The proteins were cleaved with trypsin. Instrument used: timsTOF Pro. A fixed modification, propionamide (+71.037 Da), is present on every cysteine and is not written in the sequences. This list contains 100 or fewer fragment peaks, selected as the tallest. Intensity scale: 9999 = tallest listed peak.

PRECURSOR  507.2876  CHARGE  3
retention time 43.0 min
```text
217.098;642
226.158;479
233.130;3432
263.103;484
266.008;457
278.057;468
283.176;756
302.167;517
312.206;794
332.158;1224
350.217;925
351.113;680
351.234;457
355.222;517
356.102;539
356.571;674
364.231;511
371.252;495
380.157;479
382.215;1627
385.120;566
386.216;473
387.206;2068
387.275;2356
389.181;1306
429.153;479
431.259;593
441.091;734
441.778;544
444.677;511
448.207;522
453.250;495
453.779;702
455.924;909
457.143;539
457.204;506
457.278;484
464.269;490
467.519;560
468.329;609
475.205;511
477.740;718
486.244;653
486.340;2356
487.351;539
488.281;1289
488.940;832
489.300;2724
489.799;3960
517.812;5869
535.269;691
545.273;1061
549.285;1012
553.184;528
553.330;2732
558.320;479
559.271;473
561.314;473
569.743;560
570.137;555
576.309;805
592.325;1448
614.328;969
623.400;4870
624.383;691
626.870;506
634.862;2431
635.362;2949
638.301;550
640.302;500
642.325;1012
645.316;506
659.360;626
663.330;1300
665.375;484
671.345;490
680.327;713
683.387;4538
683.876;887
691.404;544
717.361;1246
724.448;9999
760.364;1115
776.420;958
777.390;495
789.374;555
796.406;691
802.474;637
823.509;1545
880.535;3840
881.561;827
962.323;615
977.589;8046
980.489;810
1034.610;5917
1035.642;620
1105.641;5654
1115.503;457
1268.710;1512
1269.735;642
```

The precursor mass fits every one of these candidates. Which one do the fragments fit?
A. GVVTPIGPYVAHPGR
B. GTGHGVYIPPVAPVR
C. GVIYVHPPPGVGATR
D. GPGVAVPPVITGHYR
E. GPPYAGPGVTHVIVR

Which one? E, GPPYAGPGVTHVIVR. The counts of b and y ions that match are 1 for A, 0 for B, 0 for C, 2 for D and 19 for E.

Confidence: confident
Assignments:
- y3+, 387.275
- y4+, 486.340
- y5+, 623.400
- y5++, 312.206
- y6+, 724.448
- y7+, 823.509
- y8+, 880.535
- y9+, 977.589
- y9++, 489.300
- y10+, 1034.610
- y10++, 517.812
- y11+, 1105.641
- y11++, 553.330
- y12+, 1268.710
- y12++, 634.862
- y13++, 683.387
- y13+++, 455.924
- y14+++, 488.281
- b5+, 486.244
- b7+, 640.302
- b9+, 796.406
- y4-H2O+, 468.329
- HVI internal, 350.217
- PYAG internal, 389.181
- y12++ 13C, 635.362